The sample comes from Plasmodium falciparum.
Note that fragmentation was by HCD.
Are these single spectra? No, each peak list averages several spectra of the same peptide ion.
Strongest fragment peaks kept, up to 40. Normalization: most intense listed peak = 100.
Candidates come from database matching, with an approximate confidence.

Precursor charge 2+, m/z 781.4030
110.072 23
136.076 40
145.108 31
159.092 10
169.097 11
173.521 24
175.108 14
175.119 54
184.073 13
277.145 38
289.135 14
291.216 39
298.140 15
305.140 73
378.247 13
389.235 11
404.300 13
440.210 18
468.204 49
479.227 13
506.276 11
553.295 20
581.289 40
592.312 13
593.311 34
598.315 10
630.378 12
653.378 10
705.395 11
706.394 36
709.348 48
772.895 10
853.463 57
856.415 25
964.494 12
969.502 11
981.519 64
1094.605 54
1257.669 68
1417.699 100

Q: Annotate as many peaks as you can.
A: 175.12: y1; 506.28: y4; 593.31: y5; 706.39: y6; 853.46: y7; 981.52: y8; 1094.61: y9; 1257.67: y10; 305.14: b1; 468.20: b2; 581.29: b3; 709.35: b4; 856.42: b5; 969.50: b6; 289.14: y2-17; 964.49: y8-17; 277.15: a1; 440.21: a2; 553.30: a3; 772.90: p-17^2; 136.08: Y immonium; 145.11: whole tag

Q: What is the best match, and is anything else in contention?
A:
#1 [iTRAQ4plex]-C[Carbamidomethyl]YLQFLSSLMR 0.99

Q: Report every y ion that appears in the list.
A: y1, y4, y5, y6, y7, y8, y9 and y10.

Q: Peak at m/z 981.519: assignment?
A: The peak at m/z 981.519 is y8: the last 8 residues (QFLSSLMR), charge 1+.

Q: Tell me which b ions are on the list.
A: b1, b2, b3, b4, b5 and b6.